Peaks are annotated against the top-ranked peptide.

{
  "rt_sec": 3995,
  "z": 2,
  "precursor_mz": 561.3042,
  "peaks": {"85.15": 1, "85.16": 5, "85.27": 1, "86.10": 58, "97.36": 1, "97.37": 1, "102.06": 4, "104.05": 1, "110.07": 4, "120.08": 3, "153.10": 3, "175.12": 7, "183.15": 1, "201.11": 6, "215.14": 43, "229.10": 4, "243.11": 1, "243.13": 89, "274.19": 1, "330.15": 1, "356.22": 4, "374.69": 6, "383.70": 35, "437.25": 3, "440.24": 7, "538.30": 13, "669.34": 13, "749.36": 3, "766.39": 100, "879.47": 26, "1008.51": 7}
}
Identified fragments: y1 +R at 175.12 | y2 +V at 274.19 | y3 +Y at 437.25 | y4 +T at 538.30 | y5 +M at 669.34 | y6 +P at 766.39 | y6(2+) at 383.70 | y7 +L at 879.47 | y7(2+) at 440.24 | y8 +E at 1008.51 | b2 +LE at 243.13 | b3 +L at 356.22 | y6-NH3 at 749.36 | y6-H2O(2+) at 374.69 | a2 at 215.14 | int PM-CO at 201.11 | int PM at 229.10 | int PMT at 330.15 | immonium L/I at 86.10 | immonium E at 102.06 | immonium M at 104.05
Proposed peptides: {"LELPMTYVR": "very strong"}
Theoretical neutral mass: 1120.5951 Da
Error: -1.1 ppm
Share of listed intensity explained: 95%
Bonds covered: 8 of 8
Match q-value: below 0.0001

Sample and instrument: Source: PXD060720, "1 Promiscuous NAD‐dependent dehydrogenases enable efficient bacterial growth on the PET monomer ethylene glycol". The sample analysed here came from Paracoccus denitrificans SD1. Experimental condition: material: cells. Proteins were digested with trypsin. Fragmentation by HCD; spectra measured on Orbitrap Exploris 480.